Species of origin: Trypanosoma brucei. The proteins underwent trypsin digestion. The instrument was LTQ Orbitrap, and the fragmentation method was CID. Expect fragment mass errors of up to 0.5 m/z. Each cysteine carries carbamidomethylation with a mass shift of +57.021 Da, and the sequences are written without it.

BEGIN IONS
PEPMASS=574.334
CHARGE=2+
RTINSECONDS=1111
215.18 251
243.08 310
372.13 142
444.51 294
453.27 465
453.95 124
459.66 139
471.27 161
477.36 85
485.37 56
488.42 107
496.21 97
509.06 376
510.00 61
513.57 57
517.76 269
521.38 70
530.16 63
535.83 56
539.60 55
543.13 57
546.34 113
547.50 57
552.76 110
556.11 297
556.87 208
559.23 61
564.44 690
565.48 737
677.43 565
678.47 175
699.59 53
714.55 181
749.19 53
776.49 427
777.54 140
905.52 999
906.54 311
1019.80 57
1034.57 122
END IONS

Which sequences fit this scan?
{"IEEVISTTKK": "99%"}

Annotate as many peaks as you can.
477.36  y4+
564.44  y5+
677.43  y6+
776.49  y7+
905.52  y8+
1034.57  y9+
517.76  y9++
243.08  b2+
372.13  b3+
471.27  b4+
546.34  y5-H2O+
444.51  y8-H2O++
215.18  a2+
453.27  b4-H2O+ or y8++
565.48  precursor-H2O++
678.47  y6+ M+1
777.54  y7+ M+1
906.54  y8+ M+1

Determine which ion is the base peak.
m/z 905.52 is assigned as y8+, that is, the last 8 residues (EVISTTKK), charge 1+.

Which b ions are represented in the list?
b2, b3 and b4.

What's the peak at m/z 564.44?
m/z 564.44 is labelled y5+, which refers to the last 5 residues (STTKK), charge 1+.